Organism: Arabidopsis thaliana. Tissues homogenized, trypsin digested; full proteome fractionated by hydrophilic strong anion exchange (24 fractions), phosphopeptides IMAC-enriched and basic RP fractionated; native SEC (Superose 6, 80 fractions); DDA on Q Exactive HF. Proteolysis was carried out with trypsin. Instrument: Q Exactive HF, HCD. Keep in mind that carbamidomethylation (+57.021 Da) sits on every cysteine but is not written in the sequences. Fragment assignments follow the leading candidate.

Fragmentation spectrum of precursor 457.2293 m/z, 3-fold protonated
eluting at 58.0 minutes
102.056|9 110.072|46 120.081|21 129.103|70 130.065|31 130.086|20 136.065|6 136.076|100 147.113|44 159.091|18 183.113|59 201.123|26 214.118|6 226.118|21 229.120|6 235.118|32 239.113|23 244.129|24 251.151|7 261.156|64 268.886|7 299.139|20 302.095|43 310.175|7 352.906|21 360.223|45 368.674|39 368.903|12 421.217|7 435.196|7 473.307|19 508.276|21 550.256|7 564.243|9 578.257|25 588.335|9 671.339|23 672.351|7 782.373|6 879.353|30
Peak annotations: a1 at 102.056; imm(H) at 110.072; y1-H2O at 129.103; y1-NH3 at 130.086; y1 at 147.113; imm(W) at 159.091; a2 at 201.123; b2 at 229.120; y2-NH3 at 244.129; y2 at 261.156; y3 at 360.223; y4 at 473.307; b5-H2O at 578.257; y5 at 588.335; b7-H2O at 879.353
Interpretation: EVTHEWDLVNK 99%
PTMs: none
Molecular formula: C61H92N16O20
Precursor mass error: -1.0 ppm
Intensity explained: 46%
Cleavages seen: 6 of 10
Measured neutral mass: 1368.666 Da
Order not shown by the fragments: E1-V2, T3-W6